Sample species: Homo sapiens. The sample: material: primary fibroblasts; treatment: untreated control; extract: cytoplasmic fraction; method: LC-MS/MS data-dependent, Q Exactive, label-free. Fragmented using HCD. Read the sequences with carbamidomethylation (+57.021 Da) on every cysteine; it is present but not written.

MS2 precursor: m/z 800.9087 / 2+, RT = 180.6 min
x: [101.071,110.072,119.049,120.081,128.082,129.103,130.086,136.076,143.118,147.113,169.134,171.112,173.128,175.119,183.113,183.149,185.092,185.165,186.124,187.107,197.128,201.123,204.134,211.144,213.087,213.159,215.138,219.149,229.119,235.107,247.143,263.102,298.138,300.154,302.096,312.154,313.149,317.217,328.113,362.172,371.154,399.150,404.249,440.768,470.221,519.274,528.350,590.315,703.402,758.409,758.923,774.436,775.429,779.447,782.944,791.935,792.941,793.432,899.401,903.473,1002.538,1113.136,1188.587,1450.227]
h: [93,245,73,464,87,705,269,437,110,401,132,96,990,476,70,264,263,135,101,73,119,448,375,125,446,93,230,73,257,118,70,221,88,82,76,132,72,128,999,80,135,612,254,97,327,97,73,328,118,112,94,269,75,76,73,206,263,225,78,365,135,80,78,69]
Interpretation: TVPDDAVEALADSLGK
Match probability: 0.99
Chemical formula: C68H113N17O27 | Monoisotopic mass: 1599.7992 Da | Matched intensity: 50% | Bond coverage: 11 of 15 | Source protein: Calpastatin (CAST, P20810) | Location: 428-443 | Protein's organism: Homo sapiens | Precursor neutral mass: 1599.803 Da
Peak assignments:
y1: 147.113
y2: 204.134
y3: 317.217
y4: 404.249
y5: 519.274
y6: 590.315
y7: 703.402
y8: 774.436
y9: 903.473
y10: 1002.538
b2: 201.123
y1-18: 129.103
y1-17: 130.086
y2-18: 186.124
y2-17: 187.107
b2-18: 183.113
a2: 173.128
int(AVE): 300.154
int(DDA): 302.096
int(VPD): 312.154
int(PDD): 328.113
int(PDDA): 399.150